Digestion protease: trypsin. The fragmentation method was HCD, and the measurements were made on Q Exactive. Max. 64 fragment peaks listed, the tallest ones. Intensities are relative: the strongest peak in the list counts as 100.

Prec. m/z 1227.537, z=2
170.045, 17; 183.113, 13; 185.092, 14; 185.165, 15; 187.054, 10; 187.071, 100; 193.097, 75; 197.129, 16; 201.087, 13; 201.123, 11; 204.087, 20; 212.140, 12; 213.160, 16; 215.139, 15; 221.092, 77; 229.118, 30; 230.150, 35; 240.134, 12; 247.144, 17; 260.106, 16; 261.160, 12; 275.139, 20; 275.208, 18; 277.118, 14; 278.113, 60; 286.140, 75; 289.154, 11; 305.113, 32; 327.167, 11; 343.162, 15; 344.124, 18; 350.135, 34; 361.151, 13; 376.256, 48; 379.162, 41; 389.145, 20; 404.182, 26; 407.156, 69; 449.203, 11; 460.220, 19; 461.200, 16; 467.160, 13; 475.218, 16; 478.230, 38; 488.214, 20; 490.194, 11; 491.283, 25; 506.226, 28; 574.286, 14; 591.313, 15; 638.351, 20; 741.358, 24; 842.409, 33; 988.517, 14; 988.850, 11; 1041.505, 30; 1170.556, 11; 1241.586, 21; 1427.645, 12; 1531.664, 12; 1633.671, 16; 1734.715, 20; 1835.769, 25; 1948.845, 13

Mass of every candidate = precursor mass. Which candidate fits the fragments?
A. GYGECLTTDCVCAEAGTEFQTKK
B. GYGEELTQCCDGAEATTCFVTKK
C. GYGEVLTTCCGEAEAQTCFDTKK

Candidate C.

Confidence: confident, 99%
Assignments: y2 +KK (275.208), y3 +T (376.256), y4 +D (491.283), y5 +F (638.351), y6 +C (741.358), y7 +T (842.409), y9 +AQ (1041.505), y10 +E (1170.556), y11 +A (1241.586), y13 +GE (1427.645), y15 +CC (1633.671), y16 +T (1734.715), y17 +T (1835.769), y18 +L (1948.845), b2 +GY (221.092), b3 +G (278.113), b4 +E (407.156), b5 +V (506.226), b3-H2O (260.106), b4-H2O (389.145), b5-H2O (488.214), a2 (193.097), a4 (379.162), a5 (478.230), int(VL-CO) (185.165), int(GE) (187.071), int(LT-H2O) (197.129), int(EA) (201.087), int(EV-CO) (201.123), int(TK-H2O) (212.140), int(VL) (213.160), int(LT) (215.139), int(EV) (229.118), int(TK) (230.150), int(GEV) (286.140), int(YGE) (350.135), int(YGEV) (449.203), int(TCFD) (467.160)